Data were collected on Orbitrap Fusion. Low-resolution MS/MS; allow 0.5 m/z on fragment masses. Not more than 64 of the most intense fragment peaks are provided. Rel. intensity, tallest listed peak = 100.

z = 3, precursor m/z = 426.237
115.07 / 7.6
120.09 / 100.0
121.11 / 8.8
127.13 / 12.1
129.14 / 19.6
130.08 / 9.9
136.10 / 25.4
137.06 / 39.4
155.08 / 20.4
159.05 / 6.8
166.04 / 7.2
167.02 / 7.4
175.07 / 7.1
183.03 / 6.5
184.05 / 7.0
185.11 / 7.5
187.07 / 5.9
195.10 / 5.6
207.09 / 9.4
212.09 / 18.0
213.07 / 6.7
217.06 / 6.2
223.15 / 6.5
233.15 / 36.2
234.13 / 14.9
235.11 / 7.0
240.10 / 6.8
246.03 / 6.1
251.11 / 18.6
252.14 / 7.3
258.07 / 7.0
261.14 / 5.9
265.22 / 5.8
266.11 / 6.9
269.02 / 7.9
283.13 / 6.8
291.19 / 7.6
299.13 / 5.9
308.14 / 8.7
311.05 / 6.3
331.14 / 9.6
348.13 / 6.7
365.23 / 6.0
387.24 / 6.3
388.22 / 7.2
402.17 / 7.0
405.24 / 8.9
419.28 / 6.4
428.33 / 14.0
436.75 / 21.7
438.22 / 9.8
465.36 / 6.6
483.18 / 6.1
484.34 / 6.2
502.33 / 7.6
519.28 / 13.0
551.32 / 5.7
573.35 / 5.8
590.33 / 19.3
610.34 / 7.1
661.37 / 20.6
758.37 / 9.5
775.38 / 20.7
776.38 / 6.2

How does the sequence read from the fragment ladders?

Precursor (3+) at m/z 426.237: neutral mass 1275.689 Da.

y series, read from the C-terminus, beginning at water plus a proton (19.018):
y? 155.08: +136.06 = residues not identified by this step
y? 291.19: +136.11 = residues not identified by this step
y? 405.24: +114.05 = N
y? 519.28: +114.04 = N
y? 590.33: +71.05 = A
y? 661.37: +71.04 = A
y? 775.38: +114.01 = N
Last y ion to whole peptide (MH+): 501.32 = residues not identified by this step

The b ladder begins at 1.007 (a proton) and is read from the N-terminus:
b2 261.14: +260.13 = a gap that could be E + M, or F + L/I, or L/I + M(+15.99), or P + Y
b3 348.13: +86.99 = S
b? 758.37: +410.24 = residues not identified by this step

Between the cleavages of b 348.13 and y 775.38, by the precursor mass: 154.19 = a gap that could be G + P

So far the sequence reads <260.13>S<154.19>NAANN<136.11><136.06>, with masses in place of the unread parts.

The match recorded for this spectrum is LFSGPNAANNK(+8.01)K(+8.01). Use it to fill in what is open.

260.13 Da is LF, whose residues add up to 260.152.
154.19 Da is GP, whose residues add up to 154.074.
136.11 Da is K(+8.01), whose residues add up to 136.109.
136.06 Da is K(+8.01), whose residues add up to 136.109.
The peptide's calculated mass is 1275.691 Da.

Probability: 0.99
Annotation: 120.09: immonium F, 137.06: y1-H2O, 155.08: y1, 233.15: a2, 261.14: b2, 291.19: y2, 331.14: y6++, 348.13: b3, 405.24: y3, 436.75: y8++ or b9++, 465.36: y9++, 519.28: y4, 590.33: y5, 661.37: y6, 758.37: b8, 775.38: y7, 776.38: y7 isotope